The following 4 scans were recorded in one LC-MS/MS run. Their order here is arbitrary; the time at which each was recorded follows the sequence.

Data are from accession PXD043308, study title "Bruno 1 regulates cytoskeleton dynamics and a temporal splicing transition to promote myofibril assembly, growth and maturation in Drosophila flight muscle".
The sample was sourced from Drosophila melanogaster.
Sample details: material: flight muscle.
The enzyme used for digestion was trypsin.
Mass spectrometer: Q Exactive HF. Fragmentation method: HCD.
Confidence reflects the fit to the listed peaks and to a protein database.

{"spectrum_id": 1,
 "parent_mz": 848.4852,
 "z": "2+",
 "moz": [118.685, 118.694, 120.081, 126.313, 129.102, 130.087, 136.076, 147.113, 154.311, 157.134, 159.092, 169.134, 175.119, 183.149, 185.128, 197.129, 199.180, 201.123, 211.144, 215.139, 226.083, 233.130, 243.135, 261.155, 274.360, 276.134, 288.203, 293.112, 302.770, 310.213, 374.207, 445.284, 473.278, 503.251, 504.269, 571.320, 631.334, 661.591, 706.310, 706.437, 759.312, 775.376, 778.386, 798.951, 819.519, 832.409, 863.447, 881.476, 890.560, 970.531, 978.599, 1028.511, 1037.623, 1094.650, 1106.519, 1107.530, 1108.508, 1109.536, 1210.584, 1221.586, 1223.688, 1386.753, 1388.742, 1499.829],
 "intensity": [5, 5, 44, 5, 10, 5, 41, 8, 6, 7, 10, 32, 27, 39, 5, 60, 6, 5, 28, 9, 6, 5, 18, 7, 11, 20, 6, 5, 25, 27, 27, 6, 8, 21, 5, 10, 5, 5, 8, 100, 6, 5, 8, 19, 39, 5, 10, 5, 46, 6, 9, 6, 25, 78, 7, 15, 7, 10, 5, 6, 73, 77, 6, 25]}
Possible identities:
- VPIYEGFALPHAILR - 99%
Annotation: [(120.081, "immonium F"), (136.076, "immonium Y"), (157.134, "int(AL-CO)"), (169.134, "a2"), (175.119, "y1"), (183.149, "int(PI-CO)"), (185.128, "int(AL)"), (197.129, "b2"), (211.144, "int(PI)"), (276.134, "int(GFA)"), (288.203, "y2"), (293.112, "int(YE)"), (310.213, "b3"), (374.207, "int(PIY)"), (445.284, "a4"), (473.278, "b4"), (503.251, "int(PIYE)"), (706.437, "y6"), (798.951, "y14²⁺"), (819.519, "y7"), (890.560, "y8"), (1037.623, "y9"), (1094.650, "y10"), (1223.688, "y11"), (1386.753, "y12"), (1499.829, "y13")]
RT: 65.8 min

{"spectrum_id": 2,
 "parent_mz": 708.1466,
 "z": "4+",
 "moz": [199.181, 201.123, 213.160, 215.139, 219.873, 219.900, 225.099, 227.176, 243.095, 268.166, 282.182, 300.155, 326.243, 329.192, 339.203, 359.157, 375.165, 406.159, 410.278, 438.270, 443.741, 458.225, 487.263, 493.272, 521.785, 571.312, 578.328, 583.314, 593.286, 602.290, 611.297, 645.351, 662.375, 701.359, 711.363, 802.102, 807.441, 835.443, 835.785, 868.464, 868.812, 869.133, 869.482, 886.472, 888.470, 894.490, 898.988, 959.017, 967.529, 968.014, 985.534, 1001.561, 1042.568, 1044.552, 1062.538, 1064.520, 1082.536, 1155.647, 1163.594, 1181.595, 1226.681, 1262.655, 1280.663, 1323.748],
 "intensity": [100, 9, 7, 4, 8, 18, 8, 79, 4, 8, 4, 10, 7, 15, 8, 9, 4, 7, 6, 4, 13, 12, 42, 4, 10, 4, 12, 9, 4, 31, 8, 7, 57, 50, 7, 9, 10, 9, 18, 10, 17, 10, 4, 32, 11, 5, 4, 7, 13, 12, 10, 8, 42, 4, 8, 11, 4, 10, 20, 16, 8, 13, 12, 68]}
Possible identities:
- ILVTAADVIHSWTVPALGVK[+57.0215]VDGTPGR - 90%
Annotation: [(199.181, "a2"), (201.123, "int(VT)"), (213.160, "int(LV)"), (225.099, "int(HS)"), (227.176, "b2"), (268.166, "int(VPA)"), (282.182, "int(PAL)"), (326.243, "b3"), (329.192, "y3"), (339.203, "int(PALG)"), (359.157, "int(TAAD)"), (375.165, "int(SWT)"), (438.270, "int(PALGV)"), (443.741, "y8²⁺"), (487.263, "y5"), (493.272, "y9²⁺"), (521.785, "y10²⁺"), (578.328, "y11²⁺"), (602.290, "y6"), (645.351, "y18³⁺"), (662.375, "y13²⁺"), (701.359, "y7"), (835.443, "y24³⁺"), (835.785, "y24³⁺+i"), (868.464, "y25³⁺"), (886.472, "y8"), (894.490, "b17²⁺"), (898.988, "y17²⁺"), (959.017, "y18-NH3²⁺"), (967.529, "y18²⁺"), (985.534, "y9"), (1042.568, "y10"), (1155.647, "y11"), (1226.681, "y12"), (1323.748, "y13")]
RT: 72.1 min

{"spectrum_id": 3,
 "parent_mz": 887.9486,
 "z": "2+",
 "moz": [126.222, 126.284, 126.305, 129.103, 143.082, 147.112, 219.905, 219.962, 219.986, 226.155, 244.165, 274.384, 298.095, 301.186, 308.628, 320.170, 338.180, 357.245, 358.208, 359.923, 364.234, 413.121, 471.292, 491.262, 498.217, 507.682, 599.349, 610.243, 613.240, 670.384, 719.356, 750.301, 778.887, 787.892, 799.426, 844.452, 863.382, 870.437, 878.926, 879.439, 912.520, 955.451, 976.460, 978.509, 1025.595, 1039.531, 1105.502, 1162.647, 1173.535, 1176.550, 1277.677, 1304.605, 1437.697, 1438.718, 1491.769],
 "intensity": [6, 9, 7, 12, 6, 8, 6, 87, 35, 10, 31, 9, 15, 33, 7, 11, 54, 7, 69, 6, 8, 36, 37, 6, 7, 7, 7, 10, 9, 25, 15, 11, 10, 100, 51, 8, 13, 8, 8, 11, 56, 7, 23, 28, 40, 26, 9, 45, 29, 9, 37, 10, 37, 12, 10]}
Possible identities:
- TVHC[+57.0215]DHLIEAQIGGPK - 99%
Annotation: [(129.103, "y1-H2O"), (147.112, "y1"), (226.155, "y2-H2O"), (244.165, "y2"), (298.095, "int(HC[+57.0215])"), (301.186, "y3"), (320.170, "b3-H2O"), (338.180, "b3"), (358.208, "y4"), (364.234, "int(HLI)"), (413.121, "int(HC[+57.0215]D)"), (471.292, "y5"), (498.217, "b4"), (599.349, "y6"), (613.240, "b5"), (670.384, "y7"), (719.356, "y13²⁺"), (750.301, "b6"), (778.887, "y14-H2O²⁺"), (787.892, "y14²⁺"), (799.426, "y8"), (863.382, "b7"), (878.926, "precursor-H2O²⁺"), (879.439, "precursor-NH3²⁺"), (912.520, "y9"), (976.460, "b8"), (1025.595, "y10"), (1105.502, "b9"), (1162.647, "y11"), (1176.550, "b10"), (1277.677, "y12"), (1304.605, "b11"), (1437.697, "y13")]
RT: 41.0 min

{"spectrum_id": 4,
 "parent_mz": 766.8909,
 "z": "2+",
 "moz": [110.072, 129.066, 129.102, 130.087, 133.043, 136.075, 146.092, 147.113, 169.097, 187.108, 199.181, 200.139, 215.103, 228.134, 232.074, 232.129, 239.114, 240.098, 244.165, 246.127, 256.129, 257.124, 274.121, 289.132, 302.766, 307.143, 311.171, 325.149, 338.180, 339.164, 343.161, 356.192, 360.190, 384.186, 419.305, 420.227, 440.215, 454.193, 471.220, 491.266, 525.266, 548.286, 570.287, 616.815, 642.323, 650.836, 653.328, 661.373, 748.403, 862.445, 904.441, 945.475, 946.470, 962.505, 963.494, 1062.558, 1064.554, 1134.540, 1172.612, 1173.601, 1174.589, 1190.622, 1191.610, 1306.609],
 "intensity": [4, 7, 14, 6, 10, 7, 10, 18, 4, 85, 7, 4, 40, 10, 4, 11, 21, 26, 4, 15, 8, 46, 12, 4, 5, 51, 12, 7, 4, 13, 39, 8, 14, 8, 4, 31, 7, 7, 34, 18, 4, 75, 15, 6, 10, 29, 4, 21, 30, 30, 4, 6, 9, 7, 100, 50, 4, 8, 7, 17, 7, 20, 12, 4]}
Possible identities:
- N[+0.9840]VQQVTNSIGALC[+57.0215]K - 99%
Annotation: [(129.066, "int(GA)"), (129.102, "y1-H2O"), (130.087, "y1-NH3"), (133.043, "immonium C(cam)"), (147.113, "y1"), (187.108, "a2"), (200.139, "int(VQ-CO)"), (215.103, "b2"), (228.134, "int(VQ)"), (246.127, "int(LC[+57.0215]-CO)"), (257.124, "int(QQ)"), (274.121, "int(LC[+57.0215])"), (289.132, "y2-H2O"), (307.143, "y2"), (325.149, "b3-H2O"), (343.161, "b3"), (356.192, "int(VQQ)"), (420.227, "y3"), (454.193, "b4-NH3"), (471.220, "b4"), (491.266, "y4"), (548.286, "y5"), (570.287, "b5"), (650.836, "y12-H2O²⁺"), (653.328, "b6-H2O"), (661.373, "y6"), (748.403, "y7"), (862.445, "y8"), (945.475, "y9-H2O"), (946.470, "y9-NH3"), (963.494, "y9"), (1062.558, "y10"), (1172.612, "y11-H2O"), (1173.601, "y11-NH3"), (1190.622, "y11")]
RT: 54.6 min